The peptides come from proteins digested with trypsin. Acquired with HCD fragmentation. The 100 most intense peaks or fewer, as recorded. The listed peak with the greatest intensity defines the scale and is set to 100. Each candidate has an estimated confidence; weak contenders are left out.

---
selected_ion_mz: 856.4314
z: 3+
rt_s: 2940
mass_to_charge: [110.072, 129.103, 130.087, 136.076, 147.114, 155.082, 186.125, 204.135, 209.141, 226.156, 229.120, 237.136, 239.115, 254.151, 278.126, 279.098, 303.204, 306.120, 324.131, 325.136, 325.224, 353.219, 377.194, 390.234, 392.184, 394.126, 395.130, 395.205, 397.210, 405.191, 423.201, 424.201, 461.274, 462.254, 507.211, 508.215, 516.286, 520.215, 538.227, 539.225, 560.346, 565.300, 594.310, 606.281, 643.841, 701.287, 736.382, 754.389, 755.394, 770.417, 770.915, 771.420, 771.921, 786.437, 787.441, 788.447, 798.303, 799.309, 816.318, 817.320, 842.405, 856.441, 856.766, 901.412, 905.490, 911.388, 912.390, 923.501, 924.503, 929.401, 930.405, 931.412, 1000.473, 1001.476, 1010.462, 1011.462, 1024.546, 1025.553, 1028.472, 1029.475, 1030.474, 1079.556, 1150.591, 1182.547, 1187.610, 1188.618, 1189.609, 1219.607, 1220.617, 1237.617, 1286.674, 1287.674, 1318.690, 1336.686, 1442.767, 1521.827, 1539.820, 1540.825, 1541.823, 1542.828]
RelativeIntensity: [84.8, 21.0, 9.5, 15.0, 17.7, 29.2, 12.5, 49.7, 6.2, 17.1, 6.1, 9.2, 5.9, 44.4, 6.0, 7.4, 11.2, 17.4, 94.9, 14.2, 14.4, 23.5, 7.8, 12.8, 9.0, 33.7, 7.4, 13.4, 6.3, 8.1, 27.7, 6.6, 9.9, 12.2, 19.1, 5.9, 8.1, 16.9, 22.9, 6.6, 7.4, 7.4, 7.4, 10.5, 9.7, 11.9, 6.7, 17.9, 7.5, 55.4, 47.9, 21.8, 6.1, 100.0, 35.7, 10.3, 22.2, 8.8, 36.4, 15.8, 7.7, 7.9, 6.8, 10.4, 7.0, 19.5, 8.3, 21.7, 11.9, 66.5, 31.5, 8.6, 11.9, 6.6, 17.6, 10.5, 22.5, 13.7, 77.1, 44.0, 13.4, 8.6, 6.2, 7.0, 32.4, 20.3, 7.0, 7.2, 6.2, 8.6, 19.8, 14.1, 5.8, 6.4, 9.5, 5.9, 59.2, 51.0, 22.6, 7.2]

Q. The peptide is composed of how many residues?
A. The peptide is 24 residues long.

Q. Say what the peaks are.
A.
- 147.114: y1 +K
- 204.135: y2 +G
- 303.204: y3 +V
- 390.234: y4 +S
- 461.274: y5 +A
- 560.346: y6 +V
- 786.437: y8 +PE
- 923.501: y9 +H
- 462.254: y9++
- 1024.546: y10 +T
- 1187.610: y11 +Y
- 594.310: y11++
- 1286.674: y12 +V
- 643.841: y12++
- 1442.767: y14 +GV
- 1539.820: y15 +P
- 770.417: y15++
- 324.131: b3 +EGH
- 423.201: b4 +V
- 538.227: b5 +D
- 701.287: b6 +Y
- 816.318: b7 +D
- 929.401: b8 +L
- 1028.472: b9 +V
- 1182.547: b11 +PG
- 129.103: y1-H2O
- 130.087: y1-NH3
- 186.125: y2-H2O
- 905.490: y9-H2O
- 1521.827: y15-H2O
- 306.120: b3-H2O
- 405.191: b4-H2O
- 520.215: b5-H2O
- 798.303: b7-H2O
- 911.388: b8-H2O
- 1010.462: b9-H2O
- 395.205: a4
- 901.412: a8
- 1000.473: a9
- 155.082: int(PG)
- 209.141: int(HV-CO)
- 229.120: int(DL)
- 237.136: int(HV)
- 239.115: int(TH)
- 254.151: int(VPG)
- 279.098: int(DY)
- 353.219: int(VPGV)
- 392.184: int(YDL)
- 394.126: int(DYD)
- 397.210: int(PEVA)
- 507.211: int(DYDL)
- 516.286: int(PGVVY)
- 110.072: imm(H)
- 136.076: imm(Y)
- 325.136: b3 M+1
- 395.130: int(DYD) M+1
- 424.201: b4 M+1
- 508.215: int(DYDL) M+1
- 770.915: y15++ M+1
- 771.420: y15++ M+2
- 771.921: y15++ M+3
- 787.441: y8 M+1
- 788.447: y8 M+2
- 799.309: b7-H2O M+1
- 817.320: b7 M+1
- 912.390: b8-H2O M+1
- 924.503: y9 M+1
- 930.405: b8 M+1
- 931.412: b8 M+2
- 1001.476: a9 M+1
- 1011.462: b9-H2O M+1
- 1025.553: y10 M+1
- 1029.475: b9 M+1
- 1030.474: b9 M+2
- 1188.618: y11 M+1
- 1287.674: y12 M+1
- 1540.825: y15 M+1
- 1541.823: y15 M+2
- 1542.828: y15 M+3

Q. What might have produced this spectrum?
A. EGHVDYDLVPGVVYTHPEVASVGK
Probability correct: 99%

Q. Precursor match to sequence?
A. Theoretical m/z = 856.4307, thus error = +0.8 ppm.

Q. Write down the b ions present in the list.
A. b3, b4, b5, b6, b7, b8, b9 and b11.

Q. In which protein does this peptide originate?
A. Dihydrolipoyl dehydrogenase (LOC123180227, A0A3B5ZQM6), residues 378 to 401; it is shared, with other genes numbering 2.